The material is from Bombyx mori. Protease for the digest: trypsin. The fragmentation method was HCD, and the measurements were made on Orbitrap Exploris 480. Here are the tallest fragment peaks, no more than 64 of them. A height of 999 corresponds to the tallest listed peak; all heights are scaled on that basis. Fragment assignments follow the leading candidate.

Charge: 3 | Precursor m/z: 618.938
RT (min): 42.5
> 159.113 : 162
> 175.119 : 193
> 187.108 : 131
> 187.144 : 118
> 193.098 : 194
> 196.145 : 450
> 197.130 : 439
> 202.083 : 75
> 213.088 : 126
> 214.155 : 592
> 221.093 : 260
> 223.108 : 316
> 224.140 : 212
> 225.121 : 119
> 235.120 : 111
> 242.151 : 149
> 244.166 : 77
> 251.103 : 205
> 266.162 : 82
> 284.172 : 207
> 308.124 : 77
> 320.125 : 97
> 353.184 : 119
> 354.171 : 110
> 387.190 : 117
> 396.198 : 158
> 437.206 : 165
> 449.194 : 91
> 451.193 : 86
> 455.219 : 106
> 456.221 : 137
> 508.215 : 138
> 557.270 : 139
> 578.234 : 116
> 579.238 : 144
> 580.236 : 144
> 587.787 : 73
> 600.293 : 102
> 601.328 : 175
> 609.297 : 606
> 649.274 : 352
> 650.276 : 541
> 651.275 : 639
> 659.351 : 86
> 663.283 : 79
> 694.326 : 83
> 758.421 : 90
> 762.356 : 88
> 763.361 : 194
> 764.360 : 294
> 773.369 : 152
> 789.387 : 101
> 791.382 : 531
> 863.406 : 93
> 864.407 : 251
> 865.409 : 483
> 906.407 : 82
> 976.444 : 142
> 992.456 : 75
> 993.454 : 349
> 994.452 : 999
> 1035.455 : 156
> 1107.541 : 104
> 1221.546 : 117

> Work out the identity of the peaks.
284.172 = y2 | 456.221 = y4 | 557.270 = y5 | 694.326 = y6 | 791.382 = y7 | 396.198 = y7++ | 906.407 = y8 | 1035.455 = y9 | 1221.546 = y11 | 221.093 = b2 | 266.162 = y2-H2O | 773.369 = y7-H2O | 387.190 = y7-H2O++ | 193.098 = a2

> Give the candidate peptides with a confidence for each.
YGYSYSVEDPHTGDHK (confident, 99%)

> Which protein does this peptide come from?
Cuticle protein (bmwcp4, Q9BPR5), residues 177 to 192.

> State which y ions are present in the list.
y2, y4, y5, y6, y7, y8, y9 and y11.

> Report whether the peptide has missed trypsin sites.
Zero.

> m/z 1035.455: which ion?
What appears at m/z 1035.455 is y9, namely the last 9 residues (EDPHTGDHK), charge 1+.